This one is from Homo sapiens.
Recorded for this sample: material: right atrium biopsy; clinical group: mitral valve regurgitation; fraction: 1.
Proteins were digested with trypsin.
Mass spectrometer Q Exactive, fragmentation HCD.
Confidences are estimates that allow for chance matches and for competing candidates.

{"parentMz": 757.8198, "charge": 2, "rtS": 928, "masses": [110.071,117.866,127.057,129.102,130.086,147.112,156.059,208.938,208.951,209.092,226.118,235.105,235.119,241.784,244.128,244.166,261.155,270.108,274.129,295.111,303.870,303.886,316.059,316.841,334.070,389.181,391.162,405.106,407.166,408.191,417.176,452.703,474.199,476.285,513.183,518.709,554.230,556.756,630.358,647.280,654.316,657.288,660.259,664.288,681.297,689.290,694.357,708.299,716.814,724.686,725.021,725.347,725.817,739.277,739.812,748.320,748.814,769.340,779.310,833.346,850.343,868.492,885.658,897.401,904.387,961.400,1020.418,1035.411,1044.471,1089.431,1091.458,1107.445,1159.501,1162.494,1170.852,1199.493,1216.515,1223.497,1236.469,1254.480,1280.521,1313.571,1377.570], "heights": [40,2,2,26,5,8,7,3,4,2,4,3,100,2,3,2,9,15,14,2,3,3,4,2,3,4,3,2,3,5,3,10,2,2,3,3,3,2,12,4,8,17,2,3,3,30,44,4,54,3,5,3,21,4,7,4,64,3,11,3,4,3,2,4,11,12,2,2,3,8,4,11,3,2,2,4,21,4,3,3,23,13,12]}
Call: HPGDFGADAQ[-17.0265]GAM[+15.9949]NK
Estimated probability: 70%
Measured neutral mass: 1513.625 Da
Ion assignments: 110.071 imm(H); 129.102 y1-H2O; 130.086 y1-NH3; 147.112 y1; 235.119 b2; 244.128 y2-NH3; 261.155 y2; 270.108 int(PGD); 274.129 b3-H2O; 391.162 y3-NH3; 407.166 b4; 408.191 y3; 417.176 y8 2+; 474.199 int(PGDFG); 518.709 b11 2+; 554.230 b5; 647.280 y6; 654.316 y7-CH4SO; 657.288 y14-CH4SO 2+; 664.288 b7-H2O; 689.290 y14 2+; 725.817 p-CH4SO 2+; 748.814 p-H2O 2+; 769.340 y8-CH4SO; 779.310 b8-H2O; 833.346 y8; 850.343 b9-H2O; 897.401 y10-CH4SO; 904.387 y9; 961.400 y10; 1044.471 y11-CH4SO; 1089.431 b12-H2O; 1107.445 b12; 1159.501 y12-CH4SO; 1216.515 y13-CH4SO; 1223.497 y12; 1236.469 b13-H2O; 1254.480 b13; 1280.521 y13; 1313.571 y14-CH4SO; 1377.570 y14